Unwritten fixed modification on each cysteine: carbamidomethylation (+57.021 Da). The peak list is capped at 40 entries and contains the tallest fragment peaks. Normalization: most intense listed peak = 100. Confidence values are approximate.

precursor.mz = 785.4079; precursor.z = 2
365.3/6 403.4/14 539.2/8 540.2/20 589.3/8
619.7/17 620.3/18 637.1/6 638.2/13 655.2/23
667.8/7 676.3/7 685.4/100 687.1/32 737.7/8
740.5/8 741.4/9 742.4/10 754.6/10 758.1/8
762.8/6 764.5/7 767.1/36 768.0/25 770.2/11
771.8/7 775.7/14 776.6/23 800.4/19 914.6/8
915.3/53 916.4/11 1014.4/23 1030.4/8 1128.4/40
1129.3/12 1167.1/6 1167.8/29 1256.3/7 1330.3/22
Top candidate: AELQNVDLFHYSK[Label:13C(6)], 0.99
Elemental formula: C65[13C]6H106N18O22 | Monoisotopic mass: 1568.7930 Da | Error: +5.2 ppm | Cleavages seen: 7 of 12 | Source protein: Procollagen-lysine,2-oxoglutarate 5-dioxygenase 1 (Plod1, Q9R0E2) | Taxon: Mus musculus
Assigned peaks:
685.4 → y(11)^2
915.3 → y(7)
1128.4 → y(9)
687.1 → y(5)
776.6 → precursor-H2O^2
1014.4 → y(8)
655.2 → b(6)
540.2 → y(4)
800.4 → y(6)
619.7 → y(10)-H2O^2
638.2 → b(6)-NH3
1129.3 → y(9) 13C
916.4 → y(7) 13C
770.2 → b(7)
1030.4 → b(9)
539.2 → b(5)-NH3
676.3 → y(11)-H2O^2
637.1 → b(6)-H2O

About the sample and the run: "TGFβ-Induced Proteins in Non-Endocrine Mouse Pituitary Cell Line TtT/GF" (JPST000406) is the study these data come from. The sample under study is from Mus musculus. Proteolysis: trypsin. What were the spectra measured on? LTQ Orbitrap. Fragments were measured at unit resolution, so match them within 0.5 m/z.